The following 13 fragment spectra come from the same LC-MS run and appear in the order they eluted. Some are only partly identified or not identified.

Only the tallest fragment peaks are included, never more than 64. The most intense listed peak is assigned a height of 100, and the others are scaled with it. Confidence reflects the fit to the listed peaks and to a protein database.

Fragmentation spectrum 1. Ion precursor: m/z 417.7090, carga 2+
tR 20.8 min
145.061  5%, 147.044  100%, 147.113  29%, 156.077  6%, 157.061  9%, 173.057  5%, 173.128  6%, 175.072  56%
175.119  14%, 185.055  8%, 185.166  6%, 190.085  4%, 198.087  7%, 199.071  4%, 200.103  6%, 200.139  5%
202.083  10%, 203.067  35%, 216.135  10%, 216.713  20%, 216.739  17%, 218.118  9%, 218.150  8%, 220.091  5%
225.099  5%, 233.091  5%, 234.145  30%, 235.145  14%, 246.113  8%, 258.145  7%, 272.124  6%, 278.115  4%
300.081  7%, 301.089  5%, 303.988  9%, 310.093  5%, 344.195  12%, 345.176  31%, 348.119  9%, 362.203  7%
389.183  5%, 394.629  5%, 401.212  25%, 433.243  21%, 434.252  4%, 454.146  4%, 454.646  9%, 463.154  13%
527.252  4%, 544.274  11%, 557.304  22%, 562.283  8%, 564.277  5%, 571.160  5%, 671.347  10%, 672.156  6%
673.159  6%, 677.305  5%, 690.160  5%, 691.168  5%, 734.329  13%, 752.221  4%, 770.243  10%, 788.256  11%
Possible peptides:
- YNGVPER (highly likely)
Modifications: none
Organism: Bos taurus
Precursor neutral mass: 833.403 Da
Interpreted peaks: 175.12 [y1 +R]; 401.21 [y3 +PE]; 557.30 [y5 +GV]; 671.35 [y6 +N]; 278.12 [b2 +YN]

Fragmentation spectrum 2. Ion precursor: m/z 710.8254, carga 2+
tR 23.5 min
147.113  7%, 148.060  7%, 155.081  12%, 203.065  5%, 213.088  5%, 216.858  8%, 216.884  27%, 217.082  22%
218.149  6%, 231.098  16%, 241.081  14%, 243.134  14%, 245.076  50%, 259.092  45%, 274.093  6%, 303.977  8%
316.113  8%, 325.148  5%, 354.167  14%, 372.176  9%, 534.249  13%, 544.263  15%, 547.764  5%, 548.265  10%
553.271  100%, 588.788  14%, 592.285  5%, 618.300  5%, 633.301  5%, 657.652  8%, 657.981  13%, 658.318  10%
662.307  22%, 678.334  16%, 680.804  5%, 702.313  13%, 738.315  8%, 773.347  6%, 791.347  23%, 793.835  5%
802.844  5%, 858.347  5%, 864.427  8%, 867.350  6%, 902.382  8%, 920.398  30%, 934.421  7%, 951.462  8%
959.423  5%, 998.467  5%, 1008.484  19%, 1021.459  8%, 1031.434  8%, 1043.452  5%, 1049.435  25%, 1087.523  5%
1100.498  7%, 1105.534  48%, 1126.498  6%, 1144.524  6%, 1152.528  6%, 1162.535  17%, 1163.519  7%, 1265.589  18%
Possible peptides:
- DEAPGSSVTTEEAK (almost certain)
Modifications: none
Organism: Bos taurus
Precursor neutral mass: 1419.636 Da
Interpreted peaks: 147.11 [y1 +K]; 218.15 [y2 +A]; 678.33 [y6]; 864.43 [y8 +SV]; 951.46 [y9 +S]; 1008.48 [y10 +G]; 1105.53 [y11 +P]; 553.27 [y11 2+]; 588.79 [y12 2+ +A]; 245.08 [b2 +DE]; 316.11 [b3 +A]; 1087.52 [y11-H2O]; 544.26 [y11-H2O 2+]; 217.08 [a2]; 702.31 [prec-NH3 2+]; 155.08 [internal PG]; 213.09 [internal TE-H2O]; 231.10 [internal TE]; 241.08 [internal EE-H2O]; 259.09 [internal EE]

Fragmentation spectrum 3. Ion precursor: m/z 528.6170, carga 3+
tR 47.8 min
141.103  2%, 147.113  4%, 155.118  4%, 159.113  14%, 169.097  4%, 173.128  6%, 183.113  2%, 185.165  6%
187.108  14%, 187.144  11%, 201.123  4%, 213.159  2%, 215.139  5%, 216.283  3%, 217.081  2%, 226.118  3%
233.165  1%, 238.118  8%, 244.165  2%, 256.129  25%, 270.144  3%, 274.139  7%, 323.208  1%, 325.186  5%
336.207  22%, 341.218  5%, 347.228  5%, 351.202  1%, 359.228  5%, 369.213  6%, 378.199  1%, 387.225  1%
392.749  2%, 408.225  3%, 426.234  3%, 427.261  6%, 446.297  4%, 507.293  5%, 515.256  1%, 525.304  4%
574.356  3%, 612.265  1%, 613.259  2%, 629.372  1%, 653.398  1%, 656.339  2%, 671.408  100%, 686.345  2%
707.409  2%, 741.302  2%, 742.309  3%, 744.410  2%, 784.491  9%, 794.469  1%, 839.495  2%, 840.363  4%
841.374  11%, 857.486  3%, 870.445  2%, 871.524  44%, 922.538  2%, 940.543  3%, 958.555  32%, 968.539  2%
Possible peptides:
- VITTDALQNLHSGSK (highly likely)
Modifications: none
Organism: Bos taurus
Precursor neutral mass: 1582.829 Da
Interpreted peaks: 147.11 [y1 +K]; 378.20 [y4 +SGS]; 515.26 [y5 +H]; 870.45 [y8 +QNL]; 686.35 [y13 2+]; 213.16 [b2 +VI]; 274.14 [y3-NH3]; 185.17 [a2]

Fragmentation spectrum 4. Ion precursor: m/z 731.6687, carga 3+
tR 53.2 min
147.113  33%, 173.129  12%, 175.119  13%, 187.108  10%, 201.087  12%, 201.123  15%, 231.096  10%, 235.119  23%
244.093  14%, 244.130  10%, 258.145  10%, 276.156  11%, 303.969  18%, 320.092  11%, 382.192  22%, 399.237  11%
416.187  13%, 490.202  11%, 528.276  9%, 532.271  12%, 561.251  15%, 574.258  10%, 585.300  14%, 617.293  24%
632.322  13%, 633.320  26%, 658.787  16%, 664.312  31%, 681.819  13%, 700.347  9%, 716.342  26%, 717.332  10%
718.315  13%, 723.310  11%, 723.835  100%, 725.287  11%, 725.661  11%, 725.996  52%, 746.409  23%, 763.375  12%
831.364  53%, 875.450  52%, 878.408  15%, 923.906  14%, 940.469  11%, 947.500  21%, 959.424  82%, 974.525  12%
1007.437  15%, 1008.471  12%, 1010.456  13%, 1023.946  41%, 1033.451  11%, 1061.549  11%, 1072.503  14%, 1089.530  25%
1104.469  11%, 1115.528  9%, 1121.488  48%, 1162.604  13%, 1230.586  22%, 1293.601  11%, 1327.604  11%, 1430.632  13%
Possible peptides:
- RIEEGMDQINEDMREAEK (almost certain)
Modifications: none
Organism: Bos taurus
Precursor neutral mass: 2191.984 Da
Interpreted peaks: 147.11 [y1 +K]; 276.16 [y2 +E]; 763.38 [y6]; 382.19 [y6 2+]; 878.41 [y7 +D]; 1007.44 [y8 +E]; 1121.49 [y9 +N]; 561.25 [y9 2+]; 681.82 [y11 2+ +QI]; 399.24 [b3 +RIE]; 528.28 [b4 +E]; 585.30 [b5 +G]; 716.34 [b6 +M]; 831.36 [b7 +D]; 416.19 [b7 2+]; 959.42 [b8 +Q]; 1072.50 [b9 +I]; 1430.63 [b12 +NED]; 923.91 [b15 2+ +MRE]; 1023.95 [b17 2+ +AE]; 258.15 [y2-H2O]; 1104.47 [y9-NH3]; 725.66 [prec-H2O 3+]; 726.00 [prec-NH3 3+]; 201.09 [internal EA]; 244.09 [internal DQ]

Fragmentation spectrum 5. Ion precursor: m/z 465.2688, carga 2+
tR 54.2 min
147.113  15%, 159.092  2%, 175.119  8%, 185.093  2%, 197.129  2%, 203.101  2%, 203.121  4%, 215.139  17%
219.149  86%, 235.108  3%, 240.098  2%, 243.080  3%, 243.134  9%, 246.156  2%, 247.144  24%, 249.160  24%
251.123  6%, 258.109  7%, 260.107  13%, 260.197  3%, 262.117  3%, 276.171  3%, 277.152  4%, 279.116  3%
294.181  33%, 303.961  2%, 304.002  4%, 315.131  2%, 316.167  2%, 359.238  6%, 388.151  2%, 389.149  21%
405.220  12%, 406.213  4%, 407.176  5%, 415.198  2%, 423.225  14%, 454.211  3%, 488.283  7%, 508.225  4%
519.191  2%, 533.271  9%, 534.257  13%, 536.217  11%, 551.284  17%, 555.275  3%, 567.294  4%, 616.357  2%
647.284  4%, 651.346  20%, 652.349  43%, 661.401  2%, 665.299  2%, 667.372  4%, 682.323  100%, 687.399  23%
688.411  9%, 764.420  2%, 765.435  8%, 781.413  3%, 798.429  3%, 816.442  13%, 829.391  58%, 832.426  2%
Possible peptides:
- LEAERRR (less likely)
- IEAQDLLK (less likely)
The evidence is split between these peptides.
Precursor neutral mass: 928.523 Da
Interpreted peaks for the leading candidate: 175.12 [y1 +R]; 616.36 [y4 +ERR]; 687.40 [y5 +A]; 816.44 [y6 +E]; 243.13 [b2 +LE]; 798.43 [y6-H2O]; 215.14 [a2]

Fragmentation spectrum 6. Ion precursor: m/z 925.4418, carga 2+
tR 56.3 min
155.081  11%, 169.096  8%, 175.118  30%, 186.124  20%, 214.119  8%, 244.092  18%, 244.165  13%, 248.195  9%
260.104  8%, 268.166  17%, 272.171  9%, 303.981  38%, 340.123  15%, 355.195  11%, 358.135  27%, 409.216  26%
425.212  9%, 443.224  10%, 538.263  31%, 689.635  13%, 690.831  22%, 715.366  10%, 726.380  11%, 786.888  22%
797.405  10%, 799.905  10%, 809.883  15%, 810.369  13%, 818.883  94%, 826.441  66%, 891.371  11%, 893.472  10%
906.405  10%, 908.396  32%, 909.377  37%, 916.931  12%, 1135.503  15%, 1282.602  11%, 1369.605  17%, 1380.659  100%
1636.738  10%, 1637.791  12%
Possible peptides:
- NVPGISFTENM[+15.9949]GTNQPK (highly likely)
Modifications: oxidation on M11
Organism: Bos taurus
Precursor neutral mass: 1848.869 Da
Interpreted peaks: 244.17 [y2 +PK]; 1135.50 [y10]; 1369.61 [y12 +SF]; 1636.74 [y15 +PGI]; 818.88 [y15 2+]; 214.12 [b2 +NV]; 715.37 [b7]; 355.20 [y3-NH3]; 786.89 [y15-CH4SO 2+]; 809.88 [y15-H2O 2+]; 810.37 [y15-NH3 2+]; 186.12 [a2]; 916.93 [prec-NH3 2+]; 268.17 [internal PGI]

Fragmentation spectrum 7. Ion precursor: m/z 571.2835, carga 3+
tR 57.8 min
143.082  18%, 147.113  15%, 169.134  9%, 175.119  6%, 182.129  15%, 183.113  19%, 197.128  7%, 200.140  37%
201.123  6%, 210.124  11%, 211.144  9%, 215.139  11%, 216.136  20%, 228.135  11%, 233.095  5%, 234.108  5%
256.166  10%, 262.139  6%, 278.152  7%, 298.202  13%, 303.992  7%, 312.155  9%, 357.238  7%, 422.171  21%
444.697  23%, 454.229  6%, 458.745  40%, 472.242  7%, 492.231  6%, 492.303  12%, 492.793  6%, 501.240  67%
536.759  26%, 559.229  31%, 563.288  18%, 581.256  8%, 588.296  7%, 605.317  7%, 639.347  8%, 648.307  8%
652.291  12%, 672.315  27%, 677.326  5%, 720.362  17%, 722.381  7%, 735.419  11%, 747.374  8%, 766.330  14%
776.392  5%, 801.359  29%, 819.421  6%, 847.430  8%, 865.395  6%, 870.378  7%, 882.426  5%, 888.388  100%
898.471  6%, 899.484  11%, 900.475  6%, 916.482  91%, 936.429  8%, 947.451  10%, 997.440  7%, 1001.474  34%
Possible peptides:
- EHPAVNVEALAEASM[+15.9949]K (highly likely)
Modifications: oxidation on M15
Precursor neutral mass: 1710.829 Da
Interpreted peaks: 147.11 [y1 +K]; 581.26 [y5]; 652.29 [y6 +A]; 648.31 [b6]; 747.37 [b7 +V]; 947.45 [b9 +EA]; 588.30 [y6-CH4SO]

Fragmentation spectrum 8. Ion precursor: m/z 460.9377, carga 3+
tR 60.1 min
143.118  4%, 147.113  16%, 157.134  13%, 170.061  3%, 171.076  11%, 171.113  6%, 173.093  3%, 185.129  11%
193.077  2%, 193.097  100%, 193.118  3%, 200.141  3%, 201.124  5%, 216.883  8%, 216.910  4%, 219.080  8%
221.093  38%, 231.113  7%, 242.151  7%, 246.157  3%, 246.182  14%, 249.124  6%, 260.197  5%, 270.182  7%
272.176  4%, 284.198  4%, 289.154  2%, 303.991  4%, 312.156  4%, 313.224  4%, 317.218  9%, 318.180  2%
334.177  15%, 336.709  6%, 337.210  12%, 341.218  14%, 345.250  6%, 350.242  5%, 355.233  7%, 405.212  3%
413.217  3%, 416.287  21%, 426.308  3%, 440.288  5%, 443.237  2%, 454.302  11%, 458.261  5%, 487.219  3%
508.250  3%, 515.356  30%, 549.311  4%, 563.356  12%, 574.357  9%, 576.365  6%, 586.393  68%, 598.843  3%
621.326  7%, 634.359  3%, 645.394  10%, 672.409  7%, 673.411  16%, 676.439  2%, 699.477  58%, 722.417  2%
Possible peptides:
- LAVGPHVLQYGVK (highly likely)
Modifications: none
Organism: Bos taurus
Precursor neutral mass: 1379.791 Da
Interpreted peaks: 147.11 [y1 +K]; 246.18 [y2 +V]; 549.31 [y10 2+]; 598.84 [y11 2+ +V]; 634.36 [y12 2+ +A]; 185.13 [b2 +LA]; 284.20 [b3 +V]; 341.22 [b4 +G]; 289.15 [y5-NH3 2+]; 157.13 [a2]; 313.22 [a4]
Likely also present: GYLAVAVVK (2+, m/z 460.28): 221.09 [b2]; 334.18 [b3]; 345.25 [y3]; 405.21 [b4]; 416.29 [y4]; 515.36 [y5]; 586.39 [y6]; 699.48 [y7]

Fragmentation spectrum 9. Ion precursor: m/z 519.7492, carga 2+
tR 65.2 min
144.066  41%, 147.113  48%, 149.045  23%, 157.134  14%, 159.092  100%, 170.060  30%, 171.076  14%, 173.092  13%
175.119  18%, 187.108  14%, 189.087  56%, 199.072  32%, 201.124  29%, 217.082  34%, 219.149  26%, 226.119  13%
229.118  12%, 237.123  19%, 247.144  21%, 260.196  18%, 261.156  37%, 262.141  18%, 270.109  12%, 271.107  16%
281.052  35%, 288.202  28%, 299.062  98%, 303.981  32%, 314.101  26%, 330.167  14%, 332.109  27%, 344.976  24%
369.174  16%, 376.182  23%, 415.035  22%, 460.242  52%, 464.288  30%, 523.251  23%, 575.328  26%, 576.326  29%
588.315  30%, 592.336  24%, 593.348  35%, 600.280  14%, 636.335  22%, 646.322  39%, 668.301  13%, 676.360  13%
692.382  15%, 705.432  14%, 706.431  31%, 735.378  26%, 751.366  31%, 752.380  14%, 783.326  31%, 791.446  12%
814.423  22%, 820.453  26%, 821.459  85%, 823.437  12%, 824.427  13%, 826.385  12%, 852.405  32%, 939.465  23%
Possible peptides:
- WTDLFDNK (almost certain)
Modifications: none
Organism: Bos taurus
Precursor neutral mass: 1037.484 Da
Interpreted peaks: 147.11 [y1 +K]; 261.16 [y2 +N]; 376.18 [y3 +D]; 523.25 [y4 +F]; 636.34 [y5 +L]; 751.37 [y6 +D]; 852.41 [y7 +T]; 159.09 [immonium W]
Likely also present: DTDIQGFLK (2+, m/z 518.77): 217.08 [b2]; 260.20 [y2]; 332.11 [b3]; 464.29 [y4]; 705.43 [y6]; 820.45 [y7]

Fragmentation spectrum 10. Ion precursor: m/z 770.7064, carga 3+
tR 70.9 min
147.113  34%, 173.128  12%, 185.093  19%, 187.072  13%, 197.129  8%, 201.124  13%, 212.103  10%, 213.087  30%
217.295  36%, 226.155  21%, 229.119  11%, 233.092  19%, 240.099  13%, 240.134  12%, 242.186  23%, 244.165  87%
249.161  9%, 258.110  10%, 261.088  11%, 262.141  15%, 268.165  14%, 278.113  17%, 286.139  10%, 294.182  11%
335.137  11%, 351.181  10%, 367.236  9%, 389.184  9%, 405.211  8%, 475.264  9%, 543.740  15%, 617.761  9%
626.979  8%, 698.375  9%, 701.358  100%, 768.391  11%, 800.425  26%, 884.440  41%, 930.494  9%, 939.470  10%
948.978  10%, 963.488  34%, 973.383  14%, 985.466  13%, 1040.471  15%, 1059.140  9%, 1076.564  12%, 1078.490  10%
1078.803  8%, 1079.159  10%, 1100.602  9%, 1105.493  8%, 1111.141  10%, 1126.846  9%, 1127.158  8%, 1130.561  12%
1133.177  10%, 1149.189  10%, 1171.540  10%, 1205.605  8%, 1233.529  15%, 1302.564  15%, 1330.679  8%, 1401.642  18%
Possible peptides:
- EGVEQPVAVVMEDSSQHEALR (highly likely)
Modifications: none
Precursor neutral mass: 2309.097 Da
Interpreted peaks: 1171.54 [y10]; 1302.56 [y11 +M]; 1401.64 [y12 +V]; 884.44 [y16 2+]; 187.07 [b2 +EG]; 286.14 [b3 +V]; 939.47 [y17-H2O 2+]
Likely also present: QNSATESADSIEIYVPEAQTR (3+, m/z 770.37): 475.26 [y4]; 701.36 [y6]; 800.43 [y7]; 963.49 [y8]; 1233.53 [b12]

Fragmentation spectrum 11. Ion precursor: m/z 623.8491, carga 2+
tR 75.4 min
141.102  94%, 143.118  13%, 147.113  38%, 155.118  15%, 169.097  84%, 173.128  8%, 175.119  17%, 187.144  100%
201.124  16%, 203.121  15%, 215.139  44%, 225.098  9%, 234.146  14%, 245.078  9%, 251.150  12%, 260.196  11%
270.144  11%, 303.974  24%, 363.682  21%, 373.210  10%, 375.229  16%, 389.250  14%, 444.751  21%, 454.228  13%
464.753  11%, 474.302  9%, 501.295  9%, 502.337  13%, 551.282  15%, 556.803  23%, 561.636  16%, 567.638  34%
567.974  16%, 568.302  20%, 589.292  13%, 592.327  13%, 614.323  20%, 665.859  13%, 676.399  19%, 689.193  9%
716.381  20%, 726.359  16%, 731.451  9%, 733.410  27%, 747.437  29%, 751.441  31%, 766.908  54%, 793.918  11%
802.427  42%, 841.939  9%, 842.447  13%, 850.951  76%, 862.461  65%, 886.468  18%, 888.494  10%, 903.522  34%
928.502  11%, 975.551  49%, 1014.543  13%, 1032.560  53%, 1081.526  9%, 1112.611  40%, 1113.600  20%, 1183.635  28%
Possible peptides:
- TLEGLSDLSAIK (highly likely)
Modifications: none
Organism: Bos taurus
Precursor neutral mass: 1245.684 Da
Interpreted peaks: 147.11 [y1 +K]; 260.20 [y2 +I]; 733.41 [y7]; 903.52 [y9 +GL]; 1032.56 [y10 +E]; 215.14 [b2 +TL]; 716.38 [y7-NH3]; 1014.54 [y10-H2O]; 187.14 [a2]

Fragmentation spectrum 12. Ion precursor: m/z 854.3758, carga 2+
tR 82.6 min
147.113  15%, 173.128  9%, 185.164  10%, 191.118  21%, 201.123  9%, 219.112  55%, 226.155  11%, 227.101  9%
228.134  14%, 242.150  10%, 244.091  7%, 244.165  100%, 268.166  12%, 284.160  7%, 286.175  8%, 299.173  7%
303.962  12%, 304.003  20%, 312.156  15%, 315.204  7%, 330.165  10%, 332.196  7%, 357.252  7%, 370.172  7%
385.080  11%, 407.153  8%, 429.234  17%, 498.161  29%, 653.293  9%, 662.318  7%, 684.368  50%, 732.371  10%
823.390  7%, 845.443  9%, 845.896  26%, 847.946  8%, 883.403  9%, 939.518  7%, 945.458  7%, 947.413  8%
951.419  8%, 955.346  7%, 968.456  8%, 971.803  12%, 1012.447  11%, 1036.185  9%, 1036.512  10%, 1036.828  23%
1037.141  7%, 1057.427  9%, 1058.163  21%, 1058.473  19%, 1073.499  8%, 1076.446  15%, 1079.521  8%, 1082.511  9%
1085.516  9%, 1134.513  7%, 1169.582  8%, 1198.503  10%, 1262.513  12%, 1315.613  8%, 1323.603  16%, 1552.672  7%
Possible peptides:
- FALNGEEFM[+15.9949]M[+15.9949]FDPK (almost certain)
Modifications: oxidation on M9 and oxidation on M10
Organism: Bos taurus
Precursor neutral mass: 1706.737 Da
Interpreted peaks: 147.11 [y1 +K]; 244.17 [y2 +P]; 653.29 [y5 +M[+15.9949]FD]; 947.41 [y7 +FM[+15.9949]]; 1076.45 [y8 +E]; 1262.51 [y10 +GE]; 219.11 [b2 +FA]; 332.20 [b3 +L]; 226.16 [y2-H2O]; 883.40 [y7-CH4SO]; 1012.45 [y8-CH4SO]; 1198.50 [y10-CH4SO]; 191.12 [a2]; 299.17 [internal ALN]

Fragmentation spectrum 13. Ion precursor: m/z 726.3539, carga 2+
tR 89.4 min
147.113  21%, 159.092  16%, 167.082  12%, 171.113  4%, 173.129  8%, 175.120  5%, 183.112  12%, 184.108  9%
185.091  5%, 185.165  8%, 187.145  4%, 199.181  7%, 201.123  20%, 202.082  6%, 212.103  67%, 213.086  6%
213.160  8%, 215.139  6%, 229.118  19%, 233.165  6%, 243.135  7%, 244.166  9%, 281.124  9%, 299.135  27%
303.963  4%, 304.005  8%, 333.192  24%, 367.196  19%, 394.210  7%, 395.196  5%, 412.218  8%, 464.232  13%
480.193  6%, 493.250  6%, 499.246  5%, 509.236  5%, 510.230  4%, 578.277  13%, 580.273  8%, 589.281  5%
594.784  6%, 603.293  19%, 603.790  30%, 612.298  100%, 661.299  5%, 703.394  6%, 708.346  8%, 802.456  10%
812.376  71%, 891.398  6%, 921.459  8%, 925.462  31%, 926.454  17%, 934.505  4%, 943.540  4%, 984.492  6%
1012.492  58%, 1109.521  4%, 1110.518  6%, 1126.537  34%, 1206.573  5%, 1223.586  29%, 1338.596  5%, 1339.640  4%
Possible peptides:
- IDPNSLSFNMWK (almost certain)
Modifications: none
Organism: Bos taurus
Precursor neutral mass: 1450.693 Da
Interpreted peaks: 147.11 [y1 +K]; 333.19 [y2 +W]; 464.23 [y3 +M]; 578.28 [y4 +N]; 812.38 [y6 +SF]; 925.46 [y7 +L]; 1012.49 [y8 +S]; 1126.54 [y9 +N]; 1223.59 [y10 +P]; 612.30 [y10 2+]; 229.12 [b2 +ID]; 1206.57 [y10-NH3]; 603.29 [y10-H2O 2+]; 603.79 [y10-NH3 2+]; 661.30 [y11-NH3 2+]; 509.24 [b5-H2O]; 201.12 [a2]; 184.11 [internal PN-CO]; 185.09 [internal DP-CO]; 202.08 [internal NS]; 212.10 [internal PN]; 213.09 [internal DP]; 281.12 [internal PNS-H2O]; 299.14 [internal PNS]; 412.22 [internal PNSL]; 480.19 [internal SFNM]; 159.09 [immonium W]

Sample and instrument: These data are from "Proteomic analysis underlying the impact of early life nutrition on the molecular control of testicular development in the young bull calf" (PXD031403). The sample originates from Bos taurus. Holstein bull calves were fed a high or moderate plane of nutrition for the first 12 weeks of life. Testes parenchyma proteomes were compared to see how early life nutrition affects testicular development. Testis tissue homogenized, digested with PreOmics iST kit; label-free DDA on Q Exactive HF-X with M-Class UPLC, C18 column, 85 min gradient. Recorded for this sample: material: testes parenchyma. Digestion enzyme: trypsin. Fragmentation type: HCD.